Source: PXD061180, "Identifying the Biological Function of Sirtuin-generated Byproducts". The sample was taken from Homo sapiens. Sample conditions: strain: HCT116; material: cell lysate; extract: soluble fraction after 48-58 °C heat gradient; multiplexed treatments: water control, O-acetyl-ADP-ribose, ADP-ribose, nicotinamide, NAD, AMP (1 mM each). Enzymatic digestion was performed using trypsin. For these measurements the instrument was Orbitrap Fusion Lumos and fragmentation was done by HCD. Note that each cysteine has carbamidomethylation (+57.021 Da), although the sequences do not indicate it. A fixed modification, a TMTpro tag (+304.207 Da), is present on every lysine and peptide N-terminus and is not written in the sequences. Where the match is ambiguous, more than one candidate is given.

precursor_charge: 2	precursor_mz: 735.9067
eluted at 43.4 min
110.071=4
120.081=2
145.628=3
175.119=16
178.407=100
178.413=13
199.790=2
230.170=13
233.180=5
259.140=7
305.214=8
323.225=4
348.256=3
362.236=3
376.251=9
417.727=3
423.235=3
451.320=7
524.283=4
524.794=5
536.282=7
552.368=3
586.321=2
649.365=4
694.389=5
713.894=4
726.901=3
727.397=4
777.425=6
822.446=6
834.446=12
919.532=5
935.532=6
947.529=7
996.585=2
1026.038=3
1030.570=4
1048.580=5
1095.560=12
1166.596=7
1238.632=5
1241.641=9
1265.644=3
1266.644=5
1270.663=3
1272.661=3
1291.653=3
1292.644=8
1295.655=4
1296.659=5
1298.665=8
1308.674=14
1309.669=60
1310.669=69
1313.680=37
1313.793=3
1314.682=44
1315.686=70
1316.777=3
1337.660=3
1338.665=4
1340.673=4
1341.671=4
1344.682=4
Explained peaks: y1+ = 175.12; y3+ = 423.24; y4+ = 524.28; y6+ = 694.39; y7+ = 822.45; y8+ = 935.53; y9+ = 1095.56; b1+ = 376.25; b2+ = 536.28; b3+ = 649.37; b4+ = 777.43; b5+ = 834.45; b6+ = 947.53; b7+ = 1048.58; y2-NH3+ = 259.14; b7-H2O+ = 1030.57; a1+ = 348.26; a6+ = 919.53; prec-H2O++ = 726.90; prec-NH3++ = 727.40; imm F = 120.08; cleaved tag = 305.21
Best hit: ACLQGITFTR 99%
Elemental formula: C58[13C]7H108N16[15N]2O18S; Theoretical neutral mass: 1469.7985 Da; Precursor error: +0.2 ppm; Explained intensity: 20%; Cleavages seen: 8 of 9; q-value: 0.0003; Source protein: WD repeat-containing protein WRAP73 (WRAP73, Q9P2S5); Position in protein: 134-143; Organism: Homo sapiens; Precursor neutral mass: 1469.799 Da; Order taken from the database: F8-T9